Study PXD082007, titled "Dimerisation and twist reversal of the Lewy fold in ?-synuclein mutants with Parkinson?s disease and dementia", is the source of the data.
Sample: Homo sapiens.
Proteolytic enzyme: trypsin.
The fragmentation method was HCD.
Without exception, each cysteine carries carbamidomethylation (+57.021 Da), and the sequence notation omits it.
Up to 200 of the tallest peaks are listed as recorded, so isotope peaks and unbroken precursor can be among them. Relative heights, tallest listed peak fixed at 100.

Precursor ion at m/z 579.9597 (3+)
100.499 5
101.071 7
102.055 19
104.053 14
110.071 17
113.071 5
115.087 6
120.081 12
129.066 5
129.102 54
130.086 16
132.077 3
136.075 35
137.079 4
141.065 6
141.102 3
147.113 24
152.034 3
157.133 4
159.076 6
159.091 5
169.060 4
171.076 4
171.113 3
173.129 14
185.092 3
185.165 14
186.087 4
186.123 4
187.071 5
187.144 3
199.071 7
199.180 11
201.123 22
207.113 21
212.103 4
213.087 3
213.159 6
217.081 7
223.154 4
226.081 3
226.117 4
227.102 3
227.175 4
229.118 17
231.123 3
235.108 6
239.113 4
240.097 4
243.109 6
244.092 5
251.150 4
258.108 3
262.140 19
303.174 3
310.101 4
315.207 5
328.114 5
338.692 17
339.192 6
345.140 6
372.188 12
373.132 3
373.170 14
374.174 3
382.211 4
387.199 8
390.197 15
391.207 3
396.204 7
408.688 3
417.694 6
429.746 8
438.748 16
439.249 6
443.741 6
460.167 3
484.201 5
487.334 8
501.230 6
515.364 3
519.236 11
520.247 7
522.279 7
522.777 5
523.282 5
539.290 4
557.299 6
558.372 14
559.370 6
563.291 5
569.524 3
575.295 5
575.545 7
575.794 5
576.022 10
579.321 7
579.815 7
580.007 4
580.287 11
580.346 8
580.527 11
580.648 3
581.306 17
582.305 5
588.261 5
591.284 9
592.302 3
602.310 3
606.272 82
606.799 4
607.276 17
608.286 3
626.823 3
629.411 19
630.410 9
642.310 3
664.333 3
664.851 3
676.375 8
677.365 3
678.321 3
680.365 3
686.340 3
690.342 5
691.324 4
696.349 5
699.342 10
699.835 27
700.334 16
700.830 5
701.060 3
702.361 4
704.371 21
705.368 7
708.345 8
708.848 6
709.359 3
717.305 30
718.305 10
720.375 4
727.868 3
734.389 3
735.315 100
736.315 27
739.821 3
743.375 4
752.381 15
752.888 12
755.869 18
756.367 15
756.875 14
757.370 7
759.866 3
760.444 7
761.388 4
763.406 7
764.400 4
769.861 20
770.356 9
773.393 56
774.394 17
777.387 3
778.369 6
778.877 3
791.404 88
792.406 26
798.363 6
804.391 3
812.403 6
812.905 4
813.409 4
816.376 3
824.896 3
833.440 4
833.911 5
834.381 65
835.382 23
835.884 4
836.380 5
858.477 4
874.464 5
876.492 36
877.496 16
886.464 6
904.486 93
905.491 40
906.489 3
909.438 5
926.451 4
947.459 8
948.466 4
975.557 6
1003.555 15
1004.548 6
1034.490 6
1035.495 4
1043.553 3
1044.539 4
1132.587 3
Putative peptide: AYERALSIVESEQDK
Assignment confidence: almost certain
Modified residues: none | Chemical formula: C74H120N20O28 | Monoisotopic mass: 1736.8581 Da | Backbone bonds with an ion: 13 of 14 | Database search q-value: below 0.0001 | Protein: Superkiller complex protein 3 (SKIC3, Q6PGP7) | Protein's organism: Homo sapiens | Observed mass: 1736.857 Da | Residues whose order the peaks leave open: E3-R4
What each peak is:
- 147.113: y1+
- 262.140: y2+
- 390.197: y3+
- 519.236: y4+
- 606.272: y5+
- 735.315: y6+
- 834.381: y7+
- 417.694: y7++
- 947.459: y8+
- 1034.490: y9+
- 752.381: y13++
- 833.911: y14++
- 235.108: b2+
- 520.247: b4+
- 591.284: b5+
- 704.371: b6+
- 791.404: b7+
- 396.204: b7++
- 904.486: b8+
- 1003.555: b9+
- 1132.587: b10+
- 129.102: y1-H2O+
- 130.086: y1-NH3+
- 372.188: y3-H2O+
- 373.170: y3-NH3+
- 501.230: y4-H2O+
- 588.261: y5-H2O+
- 717.305: y6-H2O+
- 816.376: y7-H2O+
- 408.688: y7-H2O++
- 743.375: y13-H2O++
- 824.896: y14-H2O++
- 773.393: b7-H2O+
- 387.199: b7-H2O++
- 886.464: b8-H2O+
- 443.741: b8-H2O++
- 207.113: a2+
- 563.291: a5+
- 676.375: a6+
- 763.406: a7+
- 876.492: a8+
- 975.557: a9+
- 173.129: int. LS-CO
- 185.165: int. IV-CO
- 199.071: int. ES-H2O
- 201.123: int. LS
- 213.159: int. IV
- 217.081: int. ES
- 229.118: int. VE
- 240.097: int. EQ-H2O
- 244.092: int. QD
- 258.108: int. EQ
- 345.140: int. SEQ
- 373.132: int. EQD
- 460.167: int. SEQD
- 101.071: Q immonium
- 102.055: E immonium
- 136.075: Y immonium
- 137.079: Y immonium iso1
- 374.174: y3-NH3+ iso1
- 607.276: y5+ iso1
- 705.368: b6+ iso1
- 718.305: y6-H2O+ iso1
- 736.315: y6+ iso1
- 752.888: y13++ iso1
- 774.394: b7-H2O+ iso1
- 792.406: b7+ iso1
- 835.382: y7+ iso1
- 836.380: y7+ iso2
- 877.496: a8+ iso1
- 905.491: b8+ iso1
- 906.489: b8+ iso2
- 948.466: y8+ iso1
- 1035.495: y9+ iso1